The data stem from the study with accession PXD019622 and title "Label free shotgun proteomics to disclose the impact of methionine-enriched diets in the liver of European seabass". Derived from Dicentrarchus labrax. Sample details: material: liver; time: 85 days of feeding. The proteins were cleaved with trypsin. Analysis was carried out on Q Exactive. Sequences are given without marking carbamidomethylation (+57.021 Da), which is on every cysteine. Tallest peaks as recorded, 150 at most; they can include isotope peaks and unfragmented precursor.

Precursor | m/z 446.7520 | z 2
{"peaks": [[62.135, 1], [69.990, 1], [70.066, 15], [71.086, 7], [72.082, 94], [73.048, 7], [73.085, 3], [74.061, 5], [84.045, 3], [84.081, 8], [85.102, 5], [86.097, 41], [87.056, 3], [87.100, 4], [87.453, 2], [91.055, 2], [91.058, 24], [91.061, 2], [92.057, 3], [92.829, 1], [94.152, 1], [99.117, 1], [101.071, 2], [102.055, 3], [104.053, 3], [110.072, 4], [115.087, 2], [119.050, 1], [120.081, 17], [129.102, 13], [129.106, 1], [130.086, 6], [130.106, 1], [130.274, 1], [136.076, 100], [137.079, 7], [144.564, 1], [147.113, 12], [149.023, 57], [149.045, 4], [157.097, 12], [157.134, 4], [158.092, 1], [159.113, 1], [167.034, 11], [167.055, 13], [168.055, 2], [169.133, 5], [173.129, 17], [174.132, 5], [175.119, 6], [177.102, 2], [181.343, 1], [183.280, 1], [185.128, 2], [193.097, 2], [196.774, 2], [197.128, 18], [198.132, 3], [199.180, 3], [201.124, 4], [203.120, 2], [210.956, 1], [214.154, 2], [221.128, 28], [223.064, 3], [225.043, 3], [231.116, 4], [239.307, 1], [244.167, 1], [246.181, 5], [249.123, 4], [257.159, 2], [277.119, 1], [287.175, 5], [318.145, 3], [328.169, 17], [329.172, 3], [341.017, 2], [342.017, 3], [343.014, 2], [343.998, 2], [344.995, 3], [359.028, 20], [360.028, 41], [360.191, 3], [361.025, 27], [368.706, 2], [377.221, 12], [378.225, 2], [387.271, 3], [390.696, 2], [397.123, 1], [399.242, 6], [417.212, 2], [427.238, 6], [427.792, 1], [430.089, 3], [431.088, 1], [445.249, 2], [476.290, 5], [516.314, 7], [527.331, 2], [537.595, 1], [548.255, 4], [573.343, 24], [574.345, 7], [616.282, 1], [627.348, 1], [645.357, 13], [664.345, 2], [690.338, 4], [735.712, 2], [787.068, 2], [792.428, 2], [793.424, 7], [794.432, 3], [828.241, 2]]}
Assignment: VGYPVMVK [0.99]
Mods: none | Formula: C42H69N9O10S | Mass error: +0.7 ppm | Bond coverage: 7 of 7 | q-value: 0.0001 | Protein's organism: Dicentrarchus labrax | Precursor neutral mass: 891.489 Da | Order not shown by the fragments: none
Interpreted peaks: [(147.113, "y1"), (246.181, "y2"), (377.221, "y3"), (476.290, "y4"), (573.343, "y5"), (287.175, "y5++"), (368.706, "y6++"), (793.424, "y7"), (157.097, "b2"), (417.212, "b4"), (130.086, "y1-NH3"), (360.191, "y3-NH3"), (129.102, "a2"), (318.145, "GYP internal"), (328.169, "PVM internal"), (427.238, "PVMV internal"), (70.066, "P immonium"), (72.082, "V immonium"), (84.081, "K-NH3 immonium"), (104.053, "M immonium"), (136.076, "Y immonium"), (73.085, "V immonium 13C"), (130.106, "a2 13C"), (137.079, "Y immonium 13C"), (329.172, "PVM internal 13C"), (378.225, "y3 13C"), (574.345, "y5 13C"), (794.432, "y7 13C")]